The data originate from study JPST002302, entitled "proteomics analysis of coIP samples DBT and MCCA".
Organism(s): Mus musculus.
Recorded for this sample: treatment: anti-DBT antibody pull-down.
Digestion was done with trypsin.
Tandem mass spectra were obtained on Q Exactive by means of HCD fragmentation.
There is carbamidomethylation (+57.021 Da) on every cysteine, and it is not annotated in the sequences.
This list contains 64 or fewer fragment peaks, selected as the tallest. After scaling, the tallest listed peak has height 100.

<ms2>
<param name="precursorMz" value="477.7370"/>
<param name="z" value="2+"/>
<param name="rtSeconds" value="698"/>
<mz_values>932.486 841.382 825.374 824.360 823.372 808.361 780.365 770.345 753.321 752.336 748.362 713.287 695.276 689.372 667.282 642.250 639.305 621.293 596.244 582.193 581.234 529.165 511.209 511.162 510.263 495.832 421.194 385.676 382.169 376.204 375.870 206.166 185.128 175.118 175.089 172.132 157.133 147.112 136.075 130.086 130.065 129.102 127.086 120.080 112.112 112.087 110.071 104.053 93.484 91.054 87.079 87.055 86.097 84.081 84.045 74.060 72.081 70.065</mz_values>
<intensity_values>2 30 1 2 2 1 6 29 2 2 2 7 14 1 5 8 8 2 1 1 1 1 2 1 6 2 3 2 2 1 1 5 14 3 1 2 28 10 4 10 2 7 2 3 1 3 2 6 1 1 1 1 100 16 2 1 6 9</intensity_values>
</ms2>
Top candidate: LAMENNIK with a sodium ion in place of a proton (+21.982 Da) (unlocalised) (0.90)
Protein match: Lipoamide acyltransferase component of branched-chain alpha-keto acid dehydrogenase complex, mitochondrial (Dbt, P53395); Residues: 180-187; Species: Mus musculus; Neutral mass: 953.459 Da
Labelled peaks: 84.081 [K-NH3 immonium] | 86.097 [L/I immonium] | 87.055 [N immonium] | 104.053 [M immonium] | 129.102 [y1-H2O] | 130.086 [y1-NH3] | 147.112 [y1] | 157.133 [a2] | 185.128 [b2] | 385.676 [y6^2] | 421.194 [y7^2] | 581.234 [b5] | 621.293 [y5-H2O] | 639.305 [y5] | 667.282 [a6] | 695.276 [b6] | 752.336 [y6-H2O] | 753.321 [y6-NH3] | 770.345 [y6] | 780.365 [a7] | 808.361 [b7] | 823.372 [y7-H2O] | 824.360 [y7-NH3] | 841.382 [y7]